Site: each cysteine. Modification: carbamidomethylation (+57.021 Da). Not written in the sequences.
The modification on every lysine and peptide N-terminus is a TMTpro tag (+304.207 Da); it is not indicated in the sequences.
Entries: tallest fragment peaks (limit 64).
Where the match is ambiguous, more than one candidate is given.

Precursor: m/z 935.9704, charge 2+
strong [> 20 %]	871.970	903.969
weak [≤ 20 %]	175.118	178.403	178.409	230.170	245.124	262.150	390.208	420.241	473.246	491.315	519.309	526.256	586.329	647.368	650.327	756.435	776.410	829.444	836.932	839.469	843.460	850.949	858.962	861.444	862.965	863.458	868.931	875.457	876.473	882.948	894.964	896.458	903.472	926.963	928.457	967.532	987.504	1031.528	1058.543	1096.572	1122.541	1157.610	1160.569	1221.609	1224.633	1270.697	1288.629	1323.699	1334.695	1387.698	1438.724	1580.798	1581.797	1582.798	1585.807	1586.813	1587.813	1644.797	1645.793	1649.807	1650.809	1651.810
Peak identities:
175.12  y1
262.15  y2
390.21  y3
650.33  y5
420.24  b1
519.31  b2
647.37  b3
776.41  b4
1122.54  b7
1221.61  b8
1334.70  b9
245.12  y2-NH3
473.25  y4-CH4SO
586.33  y5-CH4SO
756.44  y7-CH4SO
903.47  y8-CH4SO
1031.53  y9-CH4SO
1160.57  y10-CH4SO
1288.63  y11-CH4SO
1387.70  y12-CH4SO
987.50  b6-CH4SO
1058.54  b7-CH4SO
1157.61  b8-CH4SO
1270.70  b9-CH4SO
491.32  a2
903.97  precursor-CH4SO^2
926.96  precursor-H2O^2
Assignment: DVQEQM(ox)AVLM(ox)QSR [0.90]
Modified residues: oxidation on M6 and oxidation on M10
Elemental formula: C70[13C]7H132N20[15N]2O27S2
Calculated mass: 1869.9249 Da
Mass error: +0.7 ppm
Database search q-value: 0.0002
Precursor neutral mass: 1869.926 Da

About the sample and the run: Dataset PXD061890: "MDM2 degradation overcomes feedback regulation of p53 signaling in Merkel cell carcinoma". The origin of the sample is Homo sapiens. The proteins were cleaved with trypsin. Mass spectrometer: Orbitrap Fusion Lumos. Fragmentation method: HCD.